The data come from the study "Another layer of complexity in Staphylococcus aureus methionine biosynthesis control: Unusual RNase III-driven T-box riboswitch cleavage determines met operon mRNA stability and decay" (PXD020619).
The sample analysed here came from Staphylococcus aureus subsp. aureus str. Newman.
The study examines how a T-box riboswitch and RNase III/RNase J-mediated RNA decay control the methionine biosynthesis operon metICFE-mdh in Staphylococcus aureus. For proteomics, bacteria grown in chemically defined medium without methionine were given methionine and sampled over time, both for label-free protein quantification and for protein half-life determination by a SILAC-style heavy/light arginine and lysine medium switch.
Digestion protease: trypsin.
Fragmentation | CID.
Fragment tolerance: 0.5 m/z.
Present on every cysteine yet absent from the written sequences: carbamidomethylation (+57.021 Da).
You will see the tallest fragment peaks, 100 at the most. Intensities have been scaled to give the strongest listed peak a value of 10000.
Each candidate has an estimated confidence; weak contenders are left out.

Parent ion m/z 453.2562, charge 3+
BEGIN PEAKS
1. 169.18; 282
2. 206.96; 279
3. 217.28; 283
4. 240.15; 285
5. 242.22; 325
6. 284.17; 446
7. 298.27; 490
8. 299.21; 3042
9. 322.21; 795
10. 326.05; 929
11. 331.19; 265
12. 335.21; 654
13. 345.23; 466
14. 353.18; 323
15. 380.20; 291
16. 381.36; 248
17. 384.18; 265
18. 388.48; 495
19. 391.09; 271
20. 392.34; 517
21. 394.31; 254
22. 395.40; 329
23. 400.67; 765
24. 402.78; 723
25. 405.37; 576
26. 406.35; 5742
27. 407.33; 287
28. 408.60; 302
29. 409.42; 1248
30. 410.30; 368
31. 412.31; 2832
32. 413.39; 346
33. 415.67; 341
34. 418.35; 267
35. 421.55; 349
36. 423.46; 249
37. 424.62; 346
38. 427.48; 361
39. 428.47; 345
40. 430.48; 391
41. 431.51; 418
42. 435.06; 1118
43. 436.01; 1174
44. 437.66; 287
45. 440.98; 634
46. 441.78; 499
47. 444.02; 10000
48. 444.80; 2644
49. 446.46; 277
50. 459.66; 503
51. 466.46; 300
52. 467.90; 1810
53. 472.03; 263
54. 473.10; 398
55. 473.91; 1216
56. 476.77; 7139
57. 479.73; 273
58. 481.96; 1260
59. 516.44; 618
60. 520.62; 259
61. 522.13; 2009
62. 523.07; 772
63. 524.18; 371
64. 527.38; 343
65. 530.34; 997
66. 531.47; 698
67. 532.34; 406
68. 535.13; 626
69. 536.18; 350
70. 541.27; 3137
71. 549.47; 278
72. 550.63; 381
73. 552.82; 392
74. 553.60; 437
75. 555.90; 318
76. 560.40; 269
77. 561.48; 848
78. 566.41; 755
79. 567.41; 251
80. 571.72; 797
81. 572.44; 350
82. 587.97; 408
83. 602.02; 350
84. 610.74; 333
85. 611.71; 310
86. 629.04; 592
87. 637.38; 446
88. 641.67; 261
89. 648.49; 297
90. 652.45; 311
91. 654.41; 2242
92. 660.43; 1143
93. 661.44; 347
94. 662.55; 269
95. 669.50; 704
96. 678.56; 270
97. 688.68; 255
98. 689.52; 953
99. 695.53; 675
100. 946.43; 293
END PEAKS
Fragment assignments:
- 242.22: y2 +GR[+10.0083]
- 299.21: y3 +G
- 412.31: y4 +L
- 541.27: y5 +E
- 669.50: y6 +Q
- 476.77: y9^2 +PGE
- 406.35: b4
- 560.40: b6 +PG
- 689.52: b7 +E
- 409.42: b8^2 +Q
- 473.91: b9^2 +E
- 530.34: b10^2 +L
- 467.90: y9-H2O^2
- 407.33: b4+i
- 413.39: y4+i
Peptide: K[+8.0142]IGVPGEQELGGR[+10.0083]
Confidence: 0.50
Also possible: K[+8.0142]LGVPGEQELGGR[+10.0083] (0.50)
Measured neutral mass: 1356.747 Da